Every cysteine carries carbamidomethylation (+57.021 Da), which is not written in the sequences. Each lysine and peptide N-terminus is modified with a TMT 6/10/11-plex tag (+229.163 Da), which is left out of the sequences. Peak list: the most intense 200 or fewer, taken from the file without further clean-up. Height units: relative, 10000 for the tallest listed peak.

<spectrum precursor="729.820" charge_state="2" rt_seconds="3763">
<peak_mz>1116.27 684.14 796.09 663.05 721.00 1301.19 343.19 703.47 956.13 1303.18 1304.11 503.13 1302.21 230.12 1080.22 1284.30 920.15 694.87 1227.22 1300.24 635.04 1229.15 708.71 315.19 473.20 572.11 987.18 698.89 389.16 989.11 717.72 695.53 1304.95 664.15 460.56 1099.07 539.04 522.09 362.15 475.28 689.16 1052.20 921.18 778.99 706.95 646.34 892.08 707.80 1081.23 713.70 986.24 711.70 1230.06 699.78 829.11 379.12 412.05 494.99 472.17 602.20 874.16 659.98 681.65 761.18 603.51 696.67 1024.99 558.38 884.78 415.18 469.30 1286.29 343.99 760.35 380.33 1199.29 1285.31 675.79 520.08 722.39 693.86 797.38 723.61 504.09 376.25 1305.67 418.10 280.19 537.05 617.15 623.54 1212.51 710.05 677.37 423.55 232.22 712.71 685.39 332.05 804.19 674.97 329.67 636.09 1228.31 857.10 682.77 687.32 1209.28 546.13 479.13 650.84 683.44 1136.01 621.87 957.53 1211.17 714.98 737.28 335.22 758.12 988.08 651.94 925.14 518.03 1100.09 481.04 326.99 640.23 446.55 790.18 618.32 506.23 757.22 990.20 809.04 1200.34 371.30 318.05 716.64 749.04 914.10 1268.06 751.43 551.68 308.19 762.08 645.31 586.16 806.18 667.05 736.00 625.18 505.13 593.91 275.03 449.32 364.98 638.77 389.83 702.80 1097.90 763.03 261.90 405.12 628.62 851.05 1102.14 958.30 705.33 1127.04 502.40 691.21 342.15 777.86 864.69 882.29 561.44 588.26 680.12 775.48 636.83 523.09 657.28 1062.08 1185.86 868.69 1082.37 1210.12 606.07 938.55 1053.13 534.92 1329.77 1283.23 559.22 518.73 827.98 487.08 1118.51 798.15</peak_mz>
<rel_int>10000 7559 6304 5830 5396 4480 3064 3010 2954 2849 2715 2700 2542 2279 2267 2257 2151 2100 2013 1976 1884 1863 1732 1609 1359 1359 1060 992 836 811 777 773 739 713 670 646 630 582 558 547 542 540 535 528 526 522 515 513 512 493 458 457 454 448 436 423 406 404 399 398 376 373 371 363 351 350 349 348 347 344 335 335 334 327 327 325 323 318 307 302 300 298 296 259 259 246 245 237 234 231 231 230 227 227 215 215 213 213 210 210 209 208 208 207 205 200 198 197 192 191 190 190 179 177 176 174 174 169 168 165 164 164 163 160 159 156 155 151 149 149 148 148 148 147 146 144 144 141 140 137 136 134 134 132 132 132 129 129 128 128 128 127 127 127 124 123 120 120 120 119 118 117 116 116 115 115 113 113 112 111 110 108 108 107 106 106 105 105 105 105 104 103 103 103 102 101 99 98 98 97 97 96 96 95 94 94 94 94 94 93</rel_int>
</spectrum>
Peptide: LCCPCCFGR
Match confidence: confident, 99%
Runners-up: none
Matched intensity: 41%
Bonds covered: 7 of 8
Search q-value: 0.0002
Protein: Phosphatidylinositol 4-kinase type 2-alpha (Pi4k2a, Q2TBE6)
Position in protein: 173-181
Order not shown by the fragments: P4-C5
Labelled peaks:
379.12	y3 +FGR
539.04	y4 +C
796.09	y6 +PC
956.13	y7 +C
1116.27	y8 +C
343.19	b1 +L
503.13	b2 +C
663.05	b3 +C
920.15	b5 +PC
1080.22	b6 +C
1227.22	b7 +F
1284.30	b8 +G
522.09	y4-NH3
315.19	a1
635.04	a3
1052.20	a6
1199.29	a7
721.00	precursor-H2O++
504.09	b2 iso1
523.09	y4-NH3 iso1
664.15	b3 iso1
921.18	b5 iso1
1081.23	b6 iso1
1228.31	b7 iso1
1285.31	b8 iso1

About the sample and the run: The sample derives from Mus musculus. Digestion protease: trypsin. MS2 fragmentation method: CID. MS2 resolution: low (0.5 m/z tolerance).